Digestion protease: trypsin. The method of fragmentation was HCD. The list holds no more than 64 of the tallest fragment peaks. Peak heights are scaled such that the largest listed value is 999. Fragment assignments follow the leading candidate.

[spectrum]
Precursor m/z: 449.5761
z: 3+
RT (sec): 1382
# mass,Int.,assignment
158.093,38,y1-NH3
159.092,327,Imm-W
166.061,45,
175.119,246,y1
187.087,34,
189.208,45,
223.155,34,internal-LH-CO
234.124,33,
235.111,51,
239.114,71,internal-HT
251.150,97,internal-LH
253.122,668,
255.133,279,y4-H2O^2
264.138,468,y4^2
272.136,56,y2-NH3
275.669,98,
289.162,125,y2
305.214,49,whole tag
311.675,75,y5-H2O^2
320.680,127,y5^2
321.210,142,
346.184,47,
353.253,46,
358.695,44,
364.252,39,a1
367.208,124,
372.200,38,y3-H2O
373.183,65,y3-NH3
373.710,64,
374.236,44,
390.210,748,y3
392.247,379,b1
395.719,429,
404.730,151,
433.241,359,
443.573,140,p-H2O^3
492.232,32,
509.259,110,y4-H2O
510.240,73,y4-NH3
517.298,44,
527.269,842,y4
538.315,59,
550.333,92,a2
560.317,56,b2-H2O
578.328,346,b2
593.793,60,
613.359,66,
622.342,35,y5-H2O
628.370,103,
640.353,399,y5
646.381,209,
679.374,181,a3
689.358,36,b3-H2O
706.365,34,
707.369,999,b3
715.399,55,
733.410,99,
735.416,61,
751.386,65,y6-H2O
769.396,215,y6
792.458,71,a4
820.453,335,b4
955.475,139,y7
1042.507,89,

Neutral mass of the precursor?
Result 1345.706 Da; calc: (m/z − 1.00728) × 3.

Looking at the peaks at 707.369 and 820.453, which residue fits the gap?
That is a gap of 113.084, so it matches leucine or isoleucine (L/I) (residue mass 113.084).

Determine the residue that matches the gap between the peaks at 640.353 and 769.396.
Peak-to-peak difference 129.043; matches glutamate (E), residue mass 129.043.

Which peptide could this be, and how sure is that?
#1 [+304.2071]-SWELHTNR | 99%

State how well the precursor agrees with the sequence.
+0.1 ppm, based on a calculated m/z of 449.5761.